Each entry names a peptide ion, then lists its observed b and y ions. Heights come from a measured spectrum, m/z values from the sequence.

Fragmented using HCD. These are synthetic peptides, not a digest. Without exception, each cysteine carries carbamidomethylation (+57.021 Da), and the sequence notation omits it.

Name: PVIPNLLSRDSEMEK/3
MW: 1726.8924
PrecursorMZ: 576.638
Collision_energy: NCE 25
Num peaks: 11
147.113 4 y1
197.128 40 b2
276.155 2 y2
310.213 13 b3
407.196 1 y3
491.219 2 y8++
623.271 2 y5
661.324 1 y11++
709.851 100 y12++
766.393 59 y13++
815.927 17 y14++

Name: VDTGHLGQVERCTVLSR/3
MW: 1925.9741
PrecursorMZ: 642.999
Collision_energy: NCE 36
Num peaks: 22
175.119 16 y1
215.103 13 b2
262.151 3 y2
316.150 1 b3
375.235 4 y3
446.245 6 y7++
474.303 2 y4
510.231 8 b5
510.766 1 y8++
560.301 7 y9++
575.351 3 y5
623.315 5 b6
624.330 5 y10++
652.841 100 y11++
709.383 92 y12++
727.346 1 b13++
735.382 7 y6
777.912 20 y13++
806.423 29 y14++
808.395 1 b8
856.947 27 y15++
914.460 18 y16++

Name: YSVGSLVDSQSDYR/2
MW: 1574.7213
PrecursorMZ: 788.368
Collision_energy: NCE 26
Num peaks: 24
175.119 6 y1
251.103 26 b2
338.182 35 y2
350.171 2 b3
407.193 5 b4
453.209 4 y3
494.225 4 b5
540.241 13 y4
607.309 8 b6
613.786 3 y11++
663.320 27 y12++
668.300 11 y5
706.377 5 b7
706.836 4 y13++
755.332 34 y6
821.404 5 b8
870.359 100 y7
969.427 97 y8
1082.511 40 y9
1169.543 30 y10
1226.565 88 y11
1238.554 5 b12
1325.633 16 y12
1412.665 5 y13

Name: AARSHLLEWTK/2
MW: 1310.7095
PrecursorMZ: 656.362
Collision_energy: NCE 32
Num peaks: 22
147.113 53 y1
248.160 55 y2
262.140 4 b5++
299.183 10 b3
318.682 17 b6++
375.224 18 b7++
386.215 4 b4
434.240 35 y3
439.746 61 b8++
523.274 19 b5
532.785 28 b9++
563.282 16 y4
583.309 28 b10++
620.844 3 y10++
636.358 29 b6
676.366 9 y5
749.442 34 b7
789.451 5 y6
878.484 100 b8
1013.541 4 y8
1064.564 31 b9
1165.611 11 b10

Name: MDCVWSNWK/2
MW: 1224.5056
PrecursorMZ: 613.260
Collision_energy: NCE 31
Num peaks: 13
147.113 7 y1
247.075 23 b2
333.192 17 y2
407.105 44 b3
447.235 15 y3
490.226 4 y7++
506.174 4 b4
534.267 44 y4
692.253 2 b5
720.346 100 y5
819.415 31 y6
979.445 30 y7
1094.472 26 y8

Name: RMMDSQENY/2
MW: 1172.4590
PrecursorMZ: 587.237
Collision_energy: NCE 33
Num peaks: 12
182.081 48 y1
288.149 12 b2
296.124 21 y2
311.128 4 b5++
375.157 2 b6++
419.189 30 b3
439.678 5 b7++
534.216 100 b4
621.248 57 b5
749.307 98 b6
878.349 87 b7
992.392 41 b8

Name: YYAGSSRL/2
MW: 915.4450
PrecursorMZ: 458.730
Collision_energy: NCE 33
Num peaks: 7
132.102 2 y1
327.134 9 b2
375.235 2 y3
462.267 3 y4
519.289 27 y5
590.326 100 y6
753.389 20 y7

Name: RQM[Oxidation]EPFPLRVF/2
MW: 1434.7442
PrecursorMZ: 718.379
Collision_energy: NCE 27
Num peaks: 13
166.086 21 y1
265.155 9 y2
285.167 4 b2
421.256 7 y3
451.713 6 b7++
561.245 75 b4
586.306 100 b9++
631.393 12 y5
635.840 66 b10++
805.366 53 b6
875.514 87 y7
1015.503 9 b8
1279.650 11 y10

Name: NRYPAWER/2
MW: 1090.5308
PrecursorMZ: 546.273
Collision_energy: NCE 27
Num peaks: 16
175.119 100 y1
271.151 34 b2
304.162 4 y2
329.669 5 y5++
394.696 4 b6++
411.201 3 y6++
434.215 20 b3
459.217 5 b7++
489.251 8 y7++
490.241 4 y3
561.278 7 y4
602.305 26 b5
658.331 66 y5
788.384 29 b6
821.394 56 y6
917.426 82 b7

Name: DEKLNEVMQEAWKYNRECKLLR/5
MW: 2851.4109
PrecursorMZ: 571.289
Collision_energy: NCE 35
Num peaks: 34
175.119 35 y1
187.090 3 b3++
245.077 16 b2
288.203 4 y2
300.653 2 b5++
345.210 3 y5++
365.174 15 b6++
373.172 5 b3
401.287 3 y3
460.591 4 y10+++
486.256 13 b4
487.782 3 y7++
522.617 7 y11+++
544.803 10 y8++
546.296 10 y12+++
589.310 15 y13+++
600.299 14 b5
626.335 100 y9++
631.997 17 y14+++
675.677 53 y15+++
678.995 1 b16+++
689.413 3 y5
690.382 29 y10++
708.700 7 y16+++
729.341 28 b6
751.714 2 y17+++
783.422 25 y11++
789.728 1 y18+++
818.455 2 y6
818.941 29 y12++
828.410 4 b7
883.462 40 y13++
947.491 16 y14++
1013.011 6 y15++

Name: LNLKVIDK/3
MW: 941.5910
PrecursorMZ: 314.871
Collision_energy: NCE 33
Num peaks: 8
147.113 97 y1
228.134 30 b2
262.140 100 y2
301.697 3 y5++
375.224 51 y3
474.292 42 y4
602.387 40 y5
715.471 4 y6

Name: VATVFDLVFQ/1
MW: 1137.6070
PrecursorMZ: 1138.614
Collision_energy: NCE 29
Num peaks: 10
147.076 34 y1
272.160 39 b3
294.145 100 y2
371.229 27 b4
393.213 33 y3
518.297 23 b5
621.324 20 y5
746.408 54 b7
768.393 59 y6
845.477 18 b8

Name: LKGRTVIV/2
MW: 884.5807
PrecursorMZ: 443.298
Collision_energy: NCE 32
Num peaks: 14
118.086 14 y1
231.170 12 y2
242.186 3 b2
278.682 1 b5++
328.216 25 b6++
384.758 19 b7++
386.756 27 y7++
455.309 2 b4
556.357 5 b5
587.388 1 y5
644.409 100 y6
655.425 56 b6
768.509 17 b7
772.504 31 y7

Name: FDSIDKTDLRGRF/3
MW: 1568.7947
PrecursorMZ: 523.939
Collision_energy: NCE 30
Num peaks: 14
166.086 10 y1
263.103 17 b2
324.701 100 y5++
350.135 7 b3
432.738 3 y7++
496.785 23 y8++
554.299 37 y9++
578.246 1 b5
610.841 16 y10++
648.394 2 y5
654.357 71 y11++
702.865 6 b12++
711.870 46 y12++
922.415 20 b8